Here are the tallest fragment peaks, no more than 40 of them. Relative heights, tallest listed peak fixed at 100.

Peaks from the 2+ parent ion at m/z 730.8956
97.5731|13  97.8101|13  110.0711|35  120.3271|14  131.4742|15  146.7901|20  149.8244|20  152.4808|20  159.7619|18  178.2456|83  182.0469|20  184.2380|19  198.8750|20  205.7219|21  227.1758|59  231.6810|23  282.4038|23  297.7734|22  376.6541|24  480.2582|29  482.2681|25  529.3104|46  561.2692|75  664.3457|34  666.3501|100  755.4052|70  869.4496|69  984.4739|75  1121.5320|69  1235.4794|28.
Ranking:
1. LLIHDNPEPVASR, probability 0.99
Modifications: none | Monoisotopic mass: 1459.7783 Da | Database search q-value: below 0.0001
What each peak is: 529.31 is y5, 755.41 is y7, 869.45 is y8, 984.47 is y9, 1121.53 is y10, 561.27 is y10++, 227.18 is b2, 110.07 is imm(H)

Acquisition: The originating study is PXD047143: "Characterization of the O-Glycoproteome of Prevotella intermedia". The origin of the sample is Prevotella intermedia ATCC 25611 = DSM 20706. Sample conditions: strain: ATCC 25611. Protease: trypsin. Instrument of acquisition: Orbitrap Fusion Lumos.